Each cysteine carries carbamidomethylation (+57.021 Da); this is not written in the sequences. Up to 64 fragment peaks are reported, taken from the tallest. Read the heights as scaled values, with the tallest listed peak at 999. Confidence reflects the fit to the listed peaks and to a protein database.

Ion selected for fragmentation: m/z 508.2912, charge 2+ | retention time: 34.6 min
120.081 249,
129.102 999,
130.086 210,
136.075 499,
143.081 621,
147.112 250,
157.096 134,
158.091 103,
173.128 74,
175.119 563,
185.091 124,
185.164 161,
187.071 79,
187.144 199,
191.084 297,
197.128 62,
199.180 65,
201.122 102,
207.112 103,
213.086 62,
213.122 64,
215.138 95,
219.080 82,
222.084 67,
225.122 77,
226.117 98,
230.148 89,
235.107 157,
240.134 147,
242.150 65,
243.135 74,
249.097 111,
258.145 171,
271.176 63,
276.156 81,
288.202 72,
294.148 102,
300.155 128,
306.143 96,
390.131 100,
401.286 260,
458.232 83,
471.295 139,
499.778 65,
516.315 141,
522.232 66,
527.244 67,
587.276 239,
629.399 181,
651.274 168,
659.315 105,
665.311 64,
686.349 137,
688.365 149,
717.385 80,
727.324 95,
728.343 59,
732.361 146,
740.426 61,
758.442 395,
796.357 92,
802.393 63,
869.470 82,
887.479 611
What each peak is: y1-17 (158.091); y1 (175.119); a2 (230.148); b2-18 (240.134); b2 (258.145); y2-17 (271.176); y2 (288.202); y3 (401.286); precursor-17^2 (499.778); y4 (516.315); y5 (629.399); y6-18 (740.426); y6 (758.442); y7-18 (869.470); y7 (887.479)
What it could be:
- KEELDIIR, probability 0.70
- KEIEDLLR, probability 0.25
More than one peptide fits the precursor and some of the fragments.
Observed mass: 1014.568 Da

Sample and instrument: Derived from Mus musculus. Sample details: material: male germ cells; time: round spermatids; fraction: fraction 1. Proteolytic enzyme: trypsin. The instrument in this experiment was Q Exactive HF; ions were fragmented by HCD.